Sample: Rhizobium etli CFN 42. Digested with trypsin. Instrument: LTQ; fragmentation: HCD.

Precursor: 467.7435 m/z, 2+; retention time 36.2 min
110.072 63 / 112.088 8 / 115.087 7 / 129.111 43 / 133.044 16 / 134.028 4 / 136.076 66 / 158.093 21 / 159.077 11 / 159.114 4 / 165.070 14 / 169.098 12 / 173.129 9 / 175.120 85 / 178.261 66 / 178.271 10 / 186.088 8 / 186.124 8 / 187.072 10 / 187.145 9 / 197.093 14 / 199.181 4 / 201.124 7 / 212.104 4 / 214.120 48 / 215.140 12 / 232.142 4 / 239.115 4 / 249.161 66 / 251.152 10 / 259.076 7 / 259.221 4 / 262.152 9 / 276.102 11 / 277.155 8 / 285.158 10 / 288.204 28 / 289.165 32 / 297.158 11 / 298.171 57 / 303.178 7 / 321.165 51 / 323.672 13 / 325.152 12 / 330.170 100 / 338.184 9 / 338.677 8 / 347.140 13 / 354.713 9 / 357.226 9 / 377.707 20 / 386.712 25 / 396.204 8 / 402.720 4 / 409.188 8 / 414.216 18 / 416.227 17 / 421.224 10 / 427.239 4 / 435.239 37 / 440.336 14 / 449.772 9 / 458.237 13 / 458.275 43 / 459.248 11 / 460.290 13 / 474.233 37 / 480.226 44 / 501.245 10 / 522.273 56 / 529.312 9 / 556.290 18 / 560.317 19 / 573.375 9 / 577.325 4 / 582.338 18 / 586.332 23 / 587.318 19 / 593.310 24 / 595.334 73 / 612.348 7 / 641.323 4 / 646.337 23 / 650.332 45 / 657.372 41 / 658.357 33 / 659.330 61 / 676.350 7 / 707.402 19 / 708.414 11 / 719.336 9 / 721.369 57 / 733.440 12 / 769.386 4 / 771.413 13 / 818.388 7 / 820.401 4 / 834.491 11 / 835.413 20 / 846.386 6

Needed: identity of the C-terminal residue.
That is arginine (R).

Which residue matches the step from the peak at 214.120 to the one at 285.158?
The match is alanine (A): gap 71.038, residue mass 71.037.

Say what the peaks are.
175.120 is y1 +R, 262.152 is y2 +S, 409.188 is y3 +M[+15.9949], 480.226 is y4 +A, 593.310 is y5 +L, 297.158 is y5(2+), 650.332 is y6 +G, 721.369 is y7 +A, 835.413 is y8 +N, 214.120 is b2 +VN, 285.158 is b3 +A, 158.093 is y1-NH3, 416.227 is y4-CH4SO, 529.312 is y5-CH4SO, 586.332 is y6-CH4SO, 657.372 is y7-CH4SO, 771.413 is y8-CH4SO, 818.388 is y8-NH3, 197.093 is b2-NH3, 325.152 is b4-NH3, 186.124 is a2, 112.088 is R-NH3 immonium

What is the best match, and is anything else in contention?
  VNAGLAM[+15.9949]SR [near certain, 99%]

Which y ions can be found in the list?
y1, y2, y3, y4, y5, y6, y7 and y8.

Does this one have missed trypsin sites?
Count: 0.

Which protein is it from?
N-carbamoyl-beta-alanine amidohydrolase protein (amaB, Q2K532), residues 219 to 227.